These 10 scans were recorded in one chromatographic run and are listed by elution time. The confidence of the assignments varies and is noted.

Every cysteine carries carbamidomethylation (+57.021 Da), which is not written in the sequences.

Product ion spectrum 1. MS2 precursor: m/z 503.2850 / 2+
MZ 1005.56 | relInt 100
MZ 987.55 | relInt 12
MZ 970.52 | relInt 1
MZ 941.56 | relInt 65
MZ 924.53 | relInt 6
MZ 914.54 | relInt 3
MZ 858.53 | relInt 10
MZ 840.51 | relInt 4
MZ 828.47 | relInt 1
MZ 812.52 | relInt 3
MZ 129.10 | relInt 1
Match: KAARSGLRM(ox) (possible, 60%)
Ions assigned:
| m/z | ion |
|---|---|
| 812.52 | a8 |
| 840.51 | b8 |
| 1005.56 | prec |

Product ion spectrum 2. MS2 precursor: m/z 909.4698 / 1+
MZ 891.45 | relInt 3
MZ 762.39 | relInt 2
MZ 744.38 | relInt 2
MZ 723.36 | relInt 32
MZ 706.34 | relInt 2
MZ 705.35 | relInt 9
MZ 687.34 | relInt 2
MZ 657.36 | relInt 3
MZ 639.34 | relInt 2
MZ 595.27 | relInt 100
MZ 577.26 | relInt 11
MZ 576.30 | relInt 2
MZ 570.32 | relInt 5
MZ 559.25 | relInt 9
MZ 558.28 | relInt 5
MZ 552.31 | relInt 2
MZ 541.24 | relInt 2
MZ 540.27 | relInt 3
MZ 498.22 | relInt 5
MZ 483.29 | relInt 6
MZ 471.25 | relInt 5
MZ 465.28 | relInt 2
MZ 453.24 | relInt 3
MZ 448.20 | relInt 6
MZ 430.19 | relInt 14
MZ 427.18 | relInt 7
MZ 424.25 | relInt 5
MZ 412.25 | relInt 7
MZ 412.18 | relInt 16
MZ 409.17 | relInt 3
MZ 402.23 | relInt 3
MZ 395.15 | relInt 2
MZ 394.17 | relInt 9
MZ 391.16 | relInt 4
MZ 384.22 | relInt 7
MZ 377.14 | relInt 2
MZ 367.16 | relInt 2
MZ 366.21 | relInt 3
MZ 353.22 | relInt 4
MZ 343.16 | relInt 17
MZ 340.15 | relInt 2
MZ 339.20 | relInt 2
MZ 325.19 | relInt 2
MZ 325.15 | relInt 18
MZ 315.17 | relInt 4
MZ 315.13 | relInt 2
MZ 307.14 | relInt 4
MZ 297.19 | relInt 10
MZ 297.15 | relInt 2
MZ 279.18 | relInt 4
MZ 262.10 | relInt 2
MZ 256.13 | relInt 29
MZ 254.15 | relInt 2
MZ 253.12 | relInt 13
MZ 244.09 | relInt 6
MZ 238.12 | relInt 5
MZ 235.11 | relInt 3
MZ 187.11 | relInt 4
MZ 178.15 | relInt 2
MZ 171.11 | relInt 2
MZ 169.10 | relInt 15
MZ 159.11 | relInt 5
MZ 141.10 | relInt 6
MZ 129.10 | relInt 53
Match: SVKPASSSF (confident, 99%)
Monoisotopic mass: 908.4603 Da
Mass error: +2.4 ppm
Ions assigned:
| m/z | ion |
|---|---|
| 141.10 | int PA-CO |
| 159.11 | a2 |
| 169.10 | int PA |
| 187.11 | b2 |
| 235.11 | y2-H2O |
| 238.12 | int PAS-H2O |
| 244.09 | int SSS-H2O |
| 253.12 | y2 |
| 256.13 | int PAS |
| 262.10 | int SSS |
| 297.19 | int KPA |
| 340.15 | y3 |
| 343.16 | int PASS |
| 384.22 | int KPAS |
| 409.17 | y4-H2O |
| 412.25 | b4 |
| 427.18 | y4 |
| 430.19 | int PASSS |
| 465.28 | b5-H2O |
| 483.29 | b5 |
| 498.22 | y5 |
| 552.31 | b6-H2O |
| 570.32 | b6 |
| 577.26 | y6-H2O |
| 595.27 | y6 |
| 639.34 | b7-H2O |
| 657.36 | b7 |
| 705.35 | y7-H2O |
| 706.34 | y7-NH3 |
| 723.36 | y7 |
| 744.38 | b8 |
| 891.45 | prec-H2O |

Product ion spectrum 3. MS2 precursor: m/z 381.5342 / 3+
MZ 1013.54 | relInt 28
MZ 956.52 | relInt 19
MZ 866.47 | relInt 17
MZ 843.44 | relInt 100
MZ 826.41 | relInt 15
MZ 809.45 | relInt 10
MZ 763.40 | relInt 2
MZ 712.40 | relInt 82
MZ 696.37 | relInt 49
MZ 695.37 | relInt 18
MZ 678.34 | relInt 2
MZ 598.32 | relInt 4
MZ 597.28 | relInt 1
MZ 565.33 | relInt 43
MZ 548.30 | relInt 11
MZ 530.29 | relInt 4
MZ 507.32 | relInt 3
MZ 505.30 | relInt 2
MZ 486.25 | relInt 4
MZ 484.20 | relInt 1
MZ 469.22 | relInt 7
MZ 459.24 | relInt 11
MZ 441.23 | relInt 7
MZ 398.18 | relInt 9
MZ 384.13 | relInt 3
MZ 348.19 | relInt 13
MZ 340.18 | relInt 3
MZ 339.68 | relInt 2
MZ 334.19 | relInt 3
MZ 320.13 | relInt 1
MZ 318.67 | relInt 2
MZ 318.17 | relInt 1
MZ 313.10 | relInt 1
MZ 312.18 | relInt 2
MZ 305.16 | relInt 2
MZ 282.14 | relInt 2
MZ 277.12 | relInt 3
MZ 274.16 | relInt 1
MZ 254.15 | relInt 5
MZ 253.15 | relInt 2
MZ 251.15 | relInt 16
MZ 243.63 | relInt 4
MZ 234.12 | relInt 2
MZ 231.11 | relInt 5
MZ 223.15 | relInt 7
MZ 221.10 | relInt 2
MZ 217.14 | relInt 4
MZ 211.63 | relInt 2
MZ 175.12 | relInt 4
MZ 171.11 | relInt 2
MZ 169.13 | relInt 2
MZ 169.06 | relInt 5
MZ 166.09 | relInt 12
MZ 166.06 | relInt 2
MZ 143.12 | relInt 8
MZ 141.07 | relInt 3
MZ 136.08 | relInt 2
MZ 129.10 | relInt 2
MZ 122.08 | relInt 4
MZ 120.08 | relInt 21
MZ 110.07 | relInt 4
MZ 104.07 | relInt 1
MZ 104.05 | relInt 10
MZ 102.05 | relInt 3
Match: EGIMPRHRF (confident, 99%)
Monoisotopic mass: 1141.5815 Da
Mass error: -0.6 ppm
Ions assigned:
| m/z | ion |
|---|---|
| 102.05 | a1 |
| 104.05 | M immonium |
| 110.07 | H immonium |
| 120.08 | F immonium |
| 143.12 | int GI-CO |
| 166.09 | y1 |
| 169.06 | b2-H2O |
| 171.11 | int GI |
| 282.14 | b3-H2O |
| 305.16 | y2-NH3 |
| 348.19 | y5-NH3^2 |
| 459.24 | y3 |
| 598.32 | y4-NH3 |
| 695.37 | y5-NH3 |
| 712.40 | y5 |
| 826.41 | y6-NH3 |
| 843.44 | y6 |
| 956.52 | y7 |
| 1013.54 | y8 |

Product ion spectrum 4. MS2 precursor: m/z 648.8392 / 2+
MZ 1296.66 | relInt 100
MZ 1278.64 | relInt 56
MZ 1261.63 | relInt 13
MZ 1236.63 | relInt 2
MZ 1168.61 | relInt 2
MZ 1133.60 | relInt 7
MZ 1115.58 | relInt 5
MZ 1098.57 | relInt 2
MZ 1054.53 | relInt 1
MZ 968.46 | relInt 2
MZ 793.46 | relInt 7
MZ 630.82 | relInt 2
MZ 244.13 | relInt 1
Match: QPYDSRRVLY (probable, 90%)
Monoisotopic mass: 1295.6622 Da
Mass error: +1.2 ppm
Ions assigned:
| m/z | ion |
|---|---|
| 793.46 | y6 |
| 1054.53 | y8-NH3 |
| 1098.57 | b9-NH3 |
| 1115.58 | b9 |
| 1168.61 | y9 |
| 1296.66 | prec |

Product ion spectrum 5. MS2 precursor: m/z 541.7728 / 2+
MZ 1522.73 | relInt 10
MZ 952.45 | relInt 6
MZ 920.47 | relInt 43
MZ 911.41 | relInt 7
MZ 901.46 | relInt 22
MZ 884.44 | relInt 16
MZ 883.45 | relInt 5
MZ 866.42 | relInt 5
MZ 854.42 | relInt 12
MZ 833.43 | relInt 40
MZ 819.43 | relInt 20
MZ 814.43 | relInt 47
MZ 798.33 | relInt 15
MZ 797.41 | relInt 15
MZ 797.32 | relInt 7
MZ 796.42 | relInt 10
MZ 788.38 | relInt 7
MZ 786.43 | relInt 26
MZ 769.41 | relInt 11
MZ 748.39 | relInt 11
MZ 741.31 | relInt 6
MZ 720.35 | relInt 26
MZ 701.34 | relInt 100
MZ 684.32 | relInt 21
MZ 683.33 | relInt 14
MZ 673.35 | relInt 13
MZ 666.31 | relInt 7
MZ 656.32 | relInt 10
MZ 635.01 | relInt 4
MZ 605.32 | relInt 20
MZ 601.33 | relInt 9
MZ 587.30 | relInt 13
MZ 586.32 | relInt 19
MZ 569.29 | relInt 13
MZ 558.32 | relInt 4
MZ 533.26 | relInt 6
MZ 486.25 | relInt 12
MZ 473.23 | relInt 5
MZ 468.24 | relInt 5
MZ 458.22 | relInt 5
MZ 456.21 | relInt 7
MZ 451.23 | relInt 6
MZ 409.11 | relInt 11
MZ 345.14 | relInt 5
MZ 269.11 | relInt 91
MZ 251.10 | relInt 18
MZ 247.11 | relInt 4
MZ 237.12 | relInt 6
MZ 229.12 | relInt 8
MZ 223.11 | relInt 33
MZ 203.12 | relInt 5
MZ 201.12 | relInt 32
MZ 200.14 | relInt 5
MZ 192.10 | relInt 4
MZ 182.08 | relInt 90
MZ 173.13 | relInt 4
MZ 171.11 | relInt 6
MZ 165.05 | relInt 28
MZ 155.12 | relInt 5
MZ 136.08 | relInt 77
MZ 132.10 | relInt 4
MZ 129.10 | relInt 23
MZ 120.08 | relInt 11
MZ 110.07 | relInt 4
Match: DLKETNISY (confident, 99%)
Monoisotopic mass: 1081.5292 Da
Mass error: +1.7 ppm
Ions assigned:
| m/z | ion |
|---|---|
| 136.08 | Y immonium |
| 182.08 | y1 |
| 201.12 | a2 |
| 229.12 | b2 |
| 251.10 | y2-H2O |
| 269.11 | y2 |
| 345.14 | int ETN |
| 451.23 | b8^2 |
| 458.22 | int ETNI |
| 468.24 | b4-H2O |
| 473.23 | int KETN |
| 486.25 | b4 |
| 533.26 | prec-NH3^2 |
| 569.29 | b5-H2O |
| 587.30 | b5 |
| 673.35 | a6 |
| 683.33 | b6-H2O |
| 684.32 | b6-NH3 |
| 701.34 | b6 |
| 786.43 | a7 |
| 796.42 | b7-H2O |
| 797.41 | b7-NH3 |
| 814.43 | b7 |
| 854.42 | y7 |
| 883.45 | b8-H2O |
| 884.44 | b8-NH3 |
| 901.46 | b8 |

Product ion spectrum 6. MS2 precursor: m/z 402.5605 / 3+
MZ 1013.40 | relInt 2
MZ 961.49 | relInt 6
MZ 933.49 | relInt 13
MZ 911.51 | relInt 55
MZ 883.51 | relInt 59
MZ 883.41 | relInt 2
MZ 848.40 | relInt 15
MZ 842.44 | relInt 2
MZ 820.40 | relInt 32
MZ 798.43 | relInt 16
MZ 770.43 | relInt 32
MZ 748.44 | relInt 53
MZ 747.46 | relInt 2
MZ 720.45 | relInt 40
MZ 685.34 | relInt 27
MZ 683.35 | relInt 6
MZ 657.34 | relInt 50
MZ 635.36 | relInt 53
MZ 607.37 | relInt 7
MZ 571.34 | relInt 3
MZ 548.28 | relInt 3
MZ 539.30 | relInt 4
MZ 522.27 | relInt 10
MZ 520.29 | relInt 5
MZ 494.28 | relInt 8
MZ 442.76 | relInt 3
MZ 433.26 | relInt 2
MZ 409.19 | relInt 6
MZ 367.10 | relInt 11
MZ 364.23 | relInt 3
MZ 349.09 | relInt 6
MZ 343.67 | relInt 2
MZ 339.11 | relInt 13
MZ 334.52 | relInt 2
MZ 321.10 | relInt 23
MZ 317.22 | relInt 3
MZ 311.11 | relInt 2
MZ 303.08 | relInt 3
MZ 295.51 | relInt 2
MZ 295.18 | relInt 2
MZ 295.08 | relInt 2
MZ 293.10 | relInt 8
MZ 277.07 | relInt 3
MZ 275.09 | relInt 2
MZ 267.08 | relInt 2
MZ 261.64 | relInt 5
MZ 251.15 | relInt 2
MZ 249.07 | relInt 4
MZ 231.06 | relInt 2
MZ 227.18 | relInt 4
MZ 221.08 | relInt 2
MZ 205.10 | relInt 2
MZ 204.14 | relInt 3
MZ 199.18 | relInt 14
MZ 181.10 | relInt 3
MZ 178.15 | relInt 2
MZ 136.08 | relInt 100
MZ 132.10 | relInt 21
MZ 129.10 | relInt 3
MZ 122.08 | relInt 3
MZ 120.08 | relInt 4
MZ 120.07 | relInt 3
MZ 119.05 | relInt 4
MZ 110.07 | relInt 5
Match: ILHDRLYYL (confident, 99%)
Monoisotopic mass: 1204.6604 Da
Mass error: -0.6 ppm
Ions assigned:
| m/z | ion |
|---|---|
| 110.07 | H immonium |
| 132.10 | y1 |
| 136.08 | Y immonium |
| 199.18 | a2 |
| 227.18 | b2 |
| 251.15 | int LH |
| 364.23 | b3 |
| 409.19 | int HDR |
| 433.26 | int RLY |
| 522.27 | int LHDR |
| 548.28 | int DRLY |
| 607.37 | a5 |
| 635.36 | b5 |
| 720.45 | a6 |
| 748.44 | b6 |
| 842.44 | y6 |
| 883.51 | a7 |
| 911.51 | b7 |
| 961.49 | y7-H2O |

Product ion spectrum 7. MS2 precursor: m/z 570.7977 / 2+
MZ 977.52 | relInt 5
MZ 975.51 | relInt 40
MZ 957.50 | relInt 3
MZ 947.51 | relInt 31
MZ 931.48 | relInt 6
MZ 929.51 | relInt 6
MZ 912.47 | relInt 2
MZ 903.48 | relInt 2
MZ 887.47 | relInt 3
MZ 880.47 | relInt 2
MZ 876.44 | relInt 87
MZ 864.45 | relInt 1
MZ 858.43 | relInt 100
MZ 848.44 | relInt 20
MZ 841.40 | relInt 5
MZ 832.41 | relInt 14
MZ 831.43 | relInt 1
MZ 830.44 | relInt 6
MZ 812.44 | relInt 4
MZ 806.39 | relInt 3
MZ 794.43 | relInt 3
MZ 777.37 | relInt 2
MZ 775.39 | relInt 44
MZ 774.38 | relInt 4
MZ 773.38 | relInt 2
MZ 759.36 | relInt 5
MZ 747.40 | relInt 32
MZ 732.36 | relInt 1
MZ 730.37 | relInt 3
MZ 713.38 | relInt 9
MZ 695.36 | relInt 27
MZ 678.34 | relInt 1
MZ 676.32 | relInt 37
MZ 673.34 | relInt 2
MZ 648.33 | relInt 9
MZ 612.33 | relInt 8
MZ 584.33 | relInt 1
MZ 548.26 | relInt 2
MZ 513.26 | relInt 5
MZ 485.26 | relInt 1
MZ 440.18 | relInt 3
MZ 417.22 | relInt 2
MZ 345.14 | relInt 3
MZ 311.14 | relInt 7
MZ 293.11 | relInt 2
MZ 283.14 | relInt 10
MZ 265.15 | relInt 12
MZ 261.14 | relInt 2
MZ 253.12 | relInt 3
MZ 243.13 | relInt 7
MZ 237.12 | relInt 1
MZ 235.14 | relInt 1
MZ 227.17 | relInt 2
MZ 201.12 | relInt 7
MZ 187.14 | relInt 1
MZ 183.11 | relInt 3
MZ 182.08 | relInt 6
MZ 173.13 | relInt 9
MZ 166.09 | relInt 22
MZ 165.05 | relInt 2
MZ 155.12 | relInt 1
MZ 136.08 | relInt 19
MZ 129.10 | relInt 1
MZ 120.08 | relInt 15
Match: YPRMQVTVF (confident, 99%)
Monoisotopic mass: 1139.5798 Da
Mass error: +1.0 ppm
Ions assigned:
| m/z | ion |
|---|---|
| 120.08 | F immonium |
| 136.08 | Y immonium |
| 166.09 | y1 |
| 173.13 | int VT-CO |
| 183.11 | int VT-H2O |
| 201.12 | int VT |
| 265.15 | y2 |
| 417.22 | b3 |
| 513.26 | int PRMQ |
| 548.26 | b4 |
| 612.33 | int PRMQV |
| 648.33 | a5 |
| 676.32 | b5 |
| 713.38 | int PRMQVT |
| 747.40 | a6 |
| 775.39 | b6 |
| 848.44 | a7 |
| 858.43 | b7-H2O |
| 876.44 | b7 |
| 880.47 | y7 |
| 947.51 | a8 |
| 957.50 | b8-H2O |
| 975.51 | b8 |
| 977.52 | y8 |

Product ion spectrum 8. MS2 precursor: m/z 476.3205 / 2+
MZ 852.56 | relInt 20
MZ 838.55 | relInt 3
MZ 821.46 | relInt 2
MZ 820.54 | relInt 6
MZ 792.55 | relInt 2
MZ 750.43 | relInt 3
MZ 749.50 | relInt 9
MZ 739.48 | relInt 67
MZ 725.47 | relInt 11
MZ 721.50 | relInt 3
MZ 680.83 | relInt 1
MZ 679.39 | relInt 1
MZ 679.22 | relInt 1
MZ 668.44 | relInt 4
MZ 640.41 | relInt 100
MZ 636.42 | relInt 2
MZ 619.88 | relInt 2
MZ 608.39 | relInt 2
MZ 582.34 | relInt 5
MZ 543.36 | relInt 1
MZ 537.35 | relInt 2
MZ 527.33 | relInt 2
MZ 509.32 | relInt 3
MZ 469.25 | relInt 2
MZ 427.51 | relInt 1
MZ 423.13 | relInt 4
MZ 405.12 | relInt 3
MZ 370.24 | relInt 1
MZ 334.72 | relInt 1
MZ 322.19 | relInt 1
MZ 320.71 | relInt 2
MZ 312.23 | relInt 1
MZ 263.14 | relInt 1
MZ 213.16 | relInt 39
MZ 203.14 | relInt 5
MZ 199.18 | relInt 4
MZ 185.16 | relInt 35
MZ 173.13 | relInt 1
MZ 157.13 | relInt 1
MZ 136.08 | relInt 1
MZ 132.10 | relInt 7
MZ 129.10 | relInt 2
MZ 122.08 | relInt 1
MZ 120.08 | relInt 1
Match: VLVPRLAAL (confident, 99%)
Monoisotopic mass: 950.6277 Da
Mass error: -1.3 ppm
Ions assigned:
| m/z | ion |
|---|---|
| 132.10 | y1 |
| 185.16 | a2 |
| 203.14 | y2 |
| 213.16 | b2 |
| 312.23 | b3 |
| 320.71 | y6^2 |
| 370.24 | y7^2 |
| 509.32 | int PRLAA |
| 543.36 | y5 |
| 640.41 | y6 |
| 721.50 | a7 |
| 739.48 | y7 |
| 749.50 | b7 |
| 792.55 | a8 |
| 820.54 | b8 |
| 852.56 | y8 |

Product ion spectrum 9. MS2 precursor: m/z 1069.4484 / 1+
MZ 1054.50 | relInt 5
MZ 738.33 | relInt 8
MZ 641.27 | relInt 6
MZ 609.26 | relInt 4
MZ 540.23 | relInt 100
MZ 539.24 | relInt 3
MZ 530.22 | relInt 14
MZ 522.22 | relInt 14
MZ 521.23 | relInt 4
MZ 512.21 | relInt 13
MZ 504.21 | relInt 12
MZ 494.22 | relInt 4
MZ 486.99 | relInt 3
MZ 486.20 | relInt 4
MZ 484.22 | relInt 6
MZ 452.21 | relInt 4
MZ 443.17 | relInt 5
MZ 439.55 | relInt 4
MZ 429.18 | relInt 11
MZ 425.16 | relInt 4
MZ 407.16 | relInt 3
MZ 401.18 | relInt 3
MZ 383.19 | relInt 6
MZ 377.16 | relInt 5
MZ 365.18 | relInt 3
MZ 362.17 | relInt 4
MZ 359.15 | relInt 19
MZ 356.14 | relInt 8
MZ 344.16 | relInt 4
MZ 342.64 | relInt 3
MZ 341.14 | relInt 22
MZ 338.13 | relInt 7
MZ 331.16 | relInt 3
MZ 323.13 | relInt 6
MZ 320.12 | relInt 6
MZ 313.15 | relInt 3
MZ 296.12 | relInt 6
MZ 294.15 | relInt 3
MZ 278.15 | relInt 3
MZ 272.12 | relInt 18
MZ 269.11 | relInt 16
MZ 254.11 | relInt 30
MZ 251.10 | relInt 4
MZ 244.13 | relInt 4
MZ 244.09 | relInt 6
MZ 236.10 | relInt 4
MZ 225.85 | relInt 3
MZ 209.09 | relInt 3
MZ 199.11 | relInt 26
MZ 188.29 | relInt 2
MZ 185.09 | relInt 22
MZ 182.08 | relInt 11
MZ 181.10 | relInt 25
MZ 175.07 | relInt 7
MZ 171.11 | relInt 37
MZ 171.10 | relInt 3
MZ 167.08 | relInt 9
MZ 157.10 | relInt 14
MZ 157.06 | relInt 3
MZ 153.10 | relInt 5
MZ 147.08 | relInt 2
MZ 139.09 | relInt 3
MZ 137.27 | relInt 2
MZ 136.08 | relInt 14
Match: (pyro)-QGYPTPSSSY (confident, 99%)
Monoisotopic mass: 1068.4400 Da
Mass error: +1.0 ppm
Ions assigned:
| m/z | ion |
|---|---|
| 136.08 | Y immonium |
| 182.08 | y1 |
| 251.10 | y2-H2O |
| 254.11 | int PSS-H2O |
| 269.11 | y2 |
| 272.12 | int PSS |
| 338.13 | y3-H2O |
| 344.16 | int YPT-H2O |
| 356.14 | y3 |
| 359.15 | int PSSS |
| 362.17 | int YPT |
| 383.19 | int PTPS |
| 401.18 | a4 |
| 425.16 | y4-H2O |
| 429.18 | b4 |
| 443.17 | y4 |
| 512.21 | b5-H2O |
| 522.22 | y5-H2O |
| 530.22 | b5 |
| 540.23 | y5 |
| 609.26 | b6-H2O |
| 641.27 | y6 |
| 738.33 | y7 |

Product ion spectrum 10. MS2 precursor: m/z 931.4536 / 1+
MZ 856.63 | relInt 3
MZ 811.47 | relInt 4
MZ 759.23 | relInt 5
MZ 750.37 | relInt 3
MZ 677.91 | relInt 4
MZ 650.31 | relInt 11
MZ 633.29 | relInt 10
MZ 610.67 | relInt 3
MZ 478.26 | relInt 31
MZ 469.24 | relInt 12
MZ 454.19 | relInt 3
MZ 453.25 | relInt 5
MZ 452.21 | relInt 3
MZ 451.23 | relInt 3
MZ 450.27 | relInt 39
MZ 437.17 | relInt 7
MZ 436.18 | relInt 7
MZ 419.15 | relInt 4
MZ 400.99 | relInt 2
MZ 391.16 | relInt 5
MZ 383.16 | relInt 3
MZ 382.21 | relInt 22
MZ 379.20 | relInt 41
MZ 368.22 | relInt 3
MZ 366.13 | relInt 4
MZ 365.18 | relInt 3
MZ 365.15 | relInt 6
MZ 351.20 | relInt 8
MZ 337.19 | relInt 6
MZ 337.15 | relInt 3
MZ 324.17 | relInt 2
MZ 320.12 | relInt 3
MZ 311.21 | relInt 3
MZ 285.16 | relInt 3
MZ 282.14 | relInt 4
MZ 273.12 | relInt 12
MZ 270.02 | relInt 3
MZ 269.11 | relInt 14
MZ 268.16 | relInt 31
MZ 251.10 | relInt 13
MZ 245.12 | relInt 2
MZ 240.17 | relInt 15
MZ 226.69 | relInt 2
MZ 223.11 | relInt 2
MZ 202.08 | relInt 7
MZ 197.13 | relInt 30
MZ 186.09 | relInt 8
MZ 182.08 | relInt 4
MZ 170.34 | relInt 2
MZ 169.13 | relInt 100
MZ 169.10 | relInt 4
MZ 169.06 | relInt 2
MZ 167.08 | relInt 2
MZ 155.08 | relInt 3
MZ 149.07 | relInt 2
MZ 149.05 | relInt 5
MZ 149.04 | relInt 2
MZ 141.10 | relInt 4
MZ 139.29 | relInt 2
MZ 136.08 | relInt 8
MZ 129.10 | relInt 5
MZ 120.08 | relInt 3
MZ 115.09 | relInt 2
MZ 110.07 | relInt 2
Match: (pyro)-QVAPVANSY (confident, 99%)
Monoisotopic mass: 930.4447 Da
Mass error: +1.7 ppm
Ions assigned:
| m/z | ion |
|---|---|
| 136.08 | Y immonium |
| 182.08 | y1 |
| 251.10 | y2-H2O |
| 268.16 | int VAP |
| 269.11 | y2 |
| 273.12 | int ANS |
| 282.14 | b3 |
| 285.16 | int VAN |
| 351.20 | a4 |
| 365.15 | y3-H2O |
| 379.20 | b4 |
| 382.21 | int PVAN |
| 383.16 | y3 |
| 436.18 | y4-H2O |
| 437.17 | y4-NH3 |
| 450.27 | a5 |
| 454.19 | y4 |
| 469.24 | int PVANS |
| 478.26 | b5 |
| 633.29 | y6-NH3 |
| 650.31 | y6 |
| 750.37 | b8 |

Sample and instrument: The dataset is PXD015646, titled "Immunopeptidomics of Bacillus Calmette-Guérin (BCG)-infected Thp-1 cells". The study looks for mycobacterial peptides presented by HLA molecules on THP-1 macrophages infected with BCG, to find new tuberculosis vaccine antigens. HLA class I (W6/32) peptides were eluted from infected cells under several conditions (live or heat-killed BCG, with or without IFN-gamma plus anti-IL10, harvested at 1 or 7 days). Each sample was split into two HPLC fraction pools. These are peptides measured without any protease digest. Note that the instrument was Orbitrap Fusion Lumos.